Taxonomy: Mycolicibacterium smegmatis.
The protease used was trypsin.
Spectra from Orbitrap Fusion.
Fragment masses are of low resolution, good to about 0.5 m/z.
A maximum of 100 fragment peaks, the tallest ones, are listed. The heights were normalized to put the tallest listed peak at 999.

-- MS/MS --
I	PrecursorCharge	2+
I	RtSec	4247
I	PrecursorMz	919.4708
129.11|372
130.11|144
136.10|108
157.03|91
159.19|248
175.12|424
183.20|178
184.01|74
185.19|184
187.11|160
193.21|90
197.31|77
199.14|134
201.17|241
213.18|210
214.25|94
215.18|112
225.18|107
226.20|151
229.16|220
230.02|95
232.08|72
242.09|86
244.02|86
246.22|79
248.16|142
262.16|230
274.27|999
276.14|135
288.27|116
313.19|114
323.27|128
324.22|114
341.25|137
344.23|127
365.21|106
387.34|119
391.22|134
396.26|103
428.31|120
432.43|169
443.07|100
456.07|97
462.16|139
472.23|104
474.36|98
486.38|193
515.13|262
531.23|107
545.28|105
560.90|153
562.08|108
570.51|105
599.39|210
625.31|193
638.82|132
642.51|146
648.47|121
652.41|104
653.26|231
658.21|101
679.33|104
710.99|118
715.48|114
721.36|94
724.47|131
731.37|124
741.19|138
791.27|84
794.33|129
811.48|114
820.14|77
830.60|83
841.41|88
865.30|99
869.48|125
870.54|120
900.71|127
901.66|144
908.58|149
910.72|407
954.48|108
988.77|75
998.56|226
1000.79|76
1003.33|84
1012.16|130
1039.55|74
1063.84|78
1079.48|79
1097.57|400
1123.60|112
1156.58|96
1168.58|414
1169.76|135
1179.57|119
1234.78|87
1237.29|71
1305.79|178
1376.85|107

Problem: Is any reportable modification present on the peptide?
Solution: The answer is no.

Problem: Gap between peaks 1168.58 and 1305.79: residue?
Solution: The residue mass of histidine (H) is 137.06, which matches the gap of 137.21.

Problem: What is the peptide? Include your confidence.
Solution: QFWAHAVENGVLPDVR, near certain, 99%

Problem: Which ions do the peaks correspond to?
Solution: [(175.12, "y1+"), (274.27, "y2+"), (486.38, "y4+"), (599.39, "y5+"), (869.48, "y8+"), (998.56, "y9+"), (1097.57, "y10+"), (1168.58, "y11+"), (1305.79, "y12+"), (1376.85, "y13+"), (276.14, "b2+"), (462.16, "b3+"), (741.19, "b6+"), (1079.48, "y10-H2O+"), (515.13, "b4-H2O+"), (652.41, "b5-H2O+"), (653.26, "b5-NH3+"), (724.47, "b6-NH3+"), (1123.60, "b10-NH3+"), (248.16, "a2+"), (910.72, "parent-H2O++"), (159.19, "immonium W"), (1169.76, "y11+ iso1")]

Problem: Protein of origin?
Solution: Probable malate:quinone oxidoreductase (mqo, A0QVL2), residues 97 to 112.